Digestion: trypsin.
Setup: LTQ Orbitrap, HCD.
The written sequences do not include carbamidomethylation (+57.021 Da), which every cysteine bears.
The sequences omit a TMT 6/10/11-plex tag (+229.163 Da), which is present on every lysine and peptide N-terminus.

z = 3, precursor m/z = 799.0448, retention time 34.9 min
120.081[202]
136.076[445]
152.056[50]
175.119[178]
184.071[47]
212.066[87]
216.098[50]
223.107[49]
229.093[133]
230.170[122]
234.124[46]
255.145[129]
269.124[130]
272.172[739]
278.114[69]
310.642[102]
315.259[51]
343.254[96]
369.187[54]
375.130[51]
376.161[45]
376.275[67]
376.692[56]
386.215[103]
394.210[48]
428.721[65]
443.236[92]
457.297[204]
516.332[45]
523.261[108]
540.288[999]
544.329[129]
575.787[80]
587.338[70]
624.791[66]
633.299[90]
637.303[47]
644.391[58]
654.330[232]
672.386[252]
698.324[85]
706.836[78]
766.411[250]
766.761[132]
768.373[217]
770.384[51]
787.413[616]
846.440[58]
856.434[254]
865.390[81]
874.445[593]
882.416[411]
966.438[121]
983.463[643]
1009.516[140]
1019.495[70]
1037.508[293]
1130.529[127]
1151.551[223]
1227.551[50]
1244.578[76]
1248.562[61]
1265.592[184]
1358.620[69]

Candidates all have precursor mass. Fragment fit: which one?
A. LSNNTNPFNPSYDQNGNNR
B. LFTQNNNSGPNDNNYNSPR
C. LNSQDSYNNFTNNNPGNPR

Candidate C. Matched b and y fragment ions: 3 for A, 3 for B and 21 for C.

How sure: 99%
Fragment matches: imm F 120.081; imm Y 136.076; y1 175.119; internal SQ 216.098; internal NN 229.093; tag ion 230.170; y2-NH3 255.145; internal NPG 269.124; y2 272.172; internal YN 278.114; a1 315.259; b1 343.254; y3-NH3 369.187; internal NNF 376.161; y3 386.215; y4 443.236; b2 457.297; a3 516.332; y5-NH3 523.261; y5 540.288; b3 544.329; y6-NH3 637.303; a4 644.391; y6 654.330; b4 672.386; y7 768.373; b5-NH3 770.384; b5 787.413; b6-H2O 856.434; y8-NH3 865.390; b6 874.445; y8 882.416; y9-NH3 966.438; y9 983.463; a7 1009.516; b7-H2O 1019.495; b7 1037.508; y10 1130.529; b8 1151.551; y11-NH3 1227.551; y11 1244.578; b9-NH3 1248.562; b9 1265.592; y12 1358.620